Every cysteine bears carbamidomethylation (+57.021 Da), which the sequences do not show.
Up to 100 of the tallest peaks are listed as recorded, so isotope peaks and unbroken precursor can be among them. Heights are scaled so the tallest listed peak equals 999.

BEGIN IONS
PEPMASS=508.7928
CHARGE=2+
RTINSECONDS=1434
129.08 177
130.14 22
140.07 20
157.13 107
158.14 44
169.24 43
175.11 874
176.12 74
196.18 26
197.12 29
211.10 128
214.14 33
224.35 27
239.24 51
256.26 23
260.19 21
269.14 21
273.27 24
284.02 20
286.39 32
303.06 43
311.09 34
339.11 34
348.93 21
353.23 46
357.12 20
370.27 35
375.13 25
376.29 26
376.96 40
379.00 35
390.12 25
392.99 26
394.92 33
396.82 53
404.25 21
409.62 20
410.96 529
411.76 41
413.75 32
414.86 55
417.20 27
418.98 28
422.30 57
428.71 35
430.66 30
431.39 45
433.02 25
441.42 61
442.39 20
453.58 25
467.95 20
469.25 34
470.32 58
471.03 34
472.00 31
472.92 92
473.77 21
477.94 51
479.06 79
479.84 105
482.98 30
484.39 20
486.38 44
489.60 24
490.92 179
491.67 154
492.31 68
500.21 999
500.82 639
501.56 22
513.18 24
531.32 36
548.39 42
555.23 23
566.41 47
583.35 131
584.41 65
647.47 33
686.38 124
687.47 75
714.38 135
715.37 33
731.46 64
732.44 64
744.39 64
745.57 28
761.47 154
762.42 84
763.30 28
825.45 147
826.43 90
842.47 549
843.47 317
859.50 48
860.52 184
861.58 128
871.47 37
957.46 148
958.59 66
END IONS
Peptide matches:
#1 RVNVNMKR | 0.99
Mods: none
Chemical formula: C41H77N17O11S
Explained intensity: 53%
Bond coverage: 7 of 7
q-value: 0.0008
Labelled peaks: y(1) = 175.11; y(4) = 548.39; y(5) = 647.47; y(6) = 761.47; y(7) = 860.52; b(2) = 256.26; b(3) = 370.27; b(4) = 469.25; b(5) = 583.35; b(6) = 714.38; b(7) = 842.47; y(1)-H2O = 157.13; y(3)-NH3 = 417.20; y(4)-NH3 = 531.32; y(6)-NH3 = 744.39; b(2)-NH3 = 239.24; b(3)-NH3 = 353.23; b(5)-NH3 = 566.41; b(7)-NH3 = 825.45; a(1) = 129.08; a(6) = 686.38; prec-H2O++ = 500.21; b(5) iso1 = 584.41; b(6) iso1 = 715.37; y(6)-NH3 iso1 = 745.57; y(6) iso1 = 762.42; b(7)-NH3 iso1 = 826.43; b(7) iso1 = 843.47; y(7) iso1 = 861.58

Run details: Sampled organism(s): Arabidopsis thaliana. Recorded for this sample: treatment: CLE45 peptide; material: seedlings; dose: 20 nM; time: 2 h treatment; extract: anti-GFP immunoprecipitate, MAKR5 gel band 60-100 kDa. The proteins had been digested by trypsin. The measurements were made on Orbitrap Fusion. Low-resolution MS/MS; allow 0.5 m/z on fragment masses.